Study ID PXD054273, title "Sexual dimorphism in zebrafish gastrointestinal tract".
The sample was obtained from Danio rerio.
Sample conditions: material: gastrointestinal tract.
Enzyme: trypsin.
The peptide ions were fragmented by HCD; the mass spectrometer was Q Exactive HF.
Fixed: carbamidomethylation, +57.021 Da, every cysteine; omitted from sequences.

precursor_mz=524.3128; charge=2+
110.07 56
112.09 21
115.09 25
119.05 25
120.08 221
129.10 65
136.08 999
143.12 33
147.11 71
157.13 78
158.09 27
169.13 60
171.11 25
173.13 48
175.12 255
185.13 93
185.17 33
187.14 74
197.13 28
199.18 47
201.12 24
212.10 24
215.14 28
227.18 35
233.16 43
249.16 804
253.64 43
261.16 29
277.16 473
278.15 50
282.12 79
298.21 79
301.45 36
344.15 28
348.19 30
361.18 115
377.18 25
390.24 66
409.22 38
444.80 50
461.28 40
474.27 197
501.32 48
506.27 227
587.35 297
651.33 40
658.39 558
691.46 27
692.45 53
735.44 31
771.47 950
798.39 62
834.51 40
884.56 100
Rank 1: YLLALLADR
Certainty: 99%
Molecular formula: C49H82N12O13
Calculated monoisotopic mass: 1046.6124 Da
Error: -1.3 ppm
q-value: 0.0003
From protein: Paracaspase (malt2, Q9DDL2)
Position in protein: 67-75
Species: Danio rerio
Observed mass: 1046.611 Da
Fragment matches: 112.09 -> imm R-NH3; 136.08 -> imm Y; 157.13 -> int LA-CO; 158.09 -> y(1)-NH3; 175.12 -> y(1); 185.13 -> int LA; 199.18 -> int LL-CO; 227.18 -> int LL; 249.16 -> a(2); 277.16 -> b(2); 298.21 -> int LLA; 344.15 -> y(3)-NH3; 361.18 -> y(3); 390.24 -> b(3); 461.28 -> b(4); 474.27 -> y(4); 587.35 -> y(5); 658.39 -> y(6); 771.47 -> y(7); 884.56 -> y(8)